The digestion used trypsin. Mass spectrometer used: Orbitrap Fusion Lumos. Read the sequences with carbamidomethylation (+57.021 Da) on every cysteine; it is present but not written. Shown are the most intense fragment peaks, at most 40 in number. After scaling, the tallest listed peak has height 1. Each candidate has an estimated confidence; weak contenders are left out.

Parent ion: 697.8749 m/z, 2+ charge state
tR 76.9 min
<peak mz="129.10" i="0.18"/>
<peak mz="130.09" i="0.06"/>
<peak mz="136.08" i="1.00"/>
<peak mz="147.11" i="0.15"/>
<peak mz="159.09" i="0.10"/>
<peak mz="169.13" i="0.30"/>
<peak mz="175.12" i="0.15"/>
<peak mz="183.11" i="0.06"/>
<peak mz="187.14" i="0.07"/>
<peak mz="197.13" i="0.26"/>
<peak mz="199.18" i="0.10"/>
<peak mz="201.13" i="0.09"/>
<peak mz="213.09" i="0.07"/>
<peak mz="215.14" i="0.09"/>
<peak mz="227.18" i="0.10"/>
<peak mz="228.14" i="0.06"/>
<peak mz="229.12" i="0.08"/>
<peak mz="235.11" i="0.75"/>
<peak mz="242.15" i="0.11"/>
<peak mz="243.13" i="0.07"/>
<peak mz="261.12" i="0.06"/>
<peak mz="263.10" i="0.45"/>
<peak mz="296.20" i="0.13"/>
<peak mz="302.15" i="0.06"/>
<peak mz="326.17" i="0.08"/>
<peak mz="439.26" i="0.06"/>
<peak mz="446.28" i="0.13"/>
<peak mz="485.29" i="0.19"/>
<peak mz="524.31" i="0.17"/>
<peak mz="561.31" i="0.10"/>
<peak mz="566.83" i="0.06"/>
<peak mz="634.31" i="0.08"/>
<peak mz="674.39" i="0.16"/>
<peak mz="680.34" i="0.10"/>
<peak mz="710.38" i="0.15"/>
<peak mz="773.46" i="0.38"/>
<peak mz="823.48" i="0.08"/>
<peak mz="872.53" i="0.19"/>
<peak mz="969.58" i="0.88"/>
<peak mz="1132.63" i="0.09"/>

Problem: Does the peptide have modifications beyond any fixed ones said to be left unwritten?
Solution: No, none to report.

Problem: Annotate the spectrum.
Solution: {"y1-H2O": 129.10, "y1-NH3": 130.09, "Y immonium": 136.08, "y1": 147.11, "W immonium": 159.09, "int. PV-CO": 169.13, "int. PV": 197.13, "int. LD-CO": 201.13, "int. LD": 229.12, "a2": 235.11, "int. YP": 261.12, "b2": 263.10, "int. PVV": 296.20, "y3": 446.28, "y8++": 485.29, "int. PVVLD": 524.31, "y4": 561.31, "y9++": 566.83, "y5": 674.39, "y6": 773.46, "y7": 872.53, "y8": 969.58}

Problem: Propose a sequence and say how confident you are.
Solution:
- DFYPVVLDWLK [secure]

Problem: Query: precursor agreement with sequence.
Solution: The theoretical m/z is 697.8714, which gives an error of +5.1 ppm.

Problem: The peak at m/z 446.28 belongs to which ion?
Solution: You are looking at y3 at m/z 446.28, which corresponds to the last 3 residues (WLK), charge 1+.

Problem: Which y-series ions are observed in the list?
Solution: y1, y3, y4, y5, y6, y7, y8 and y9.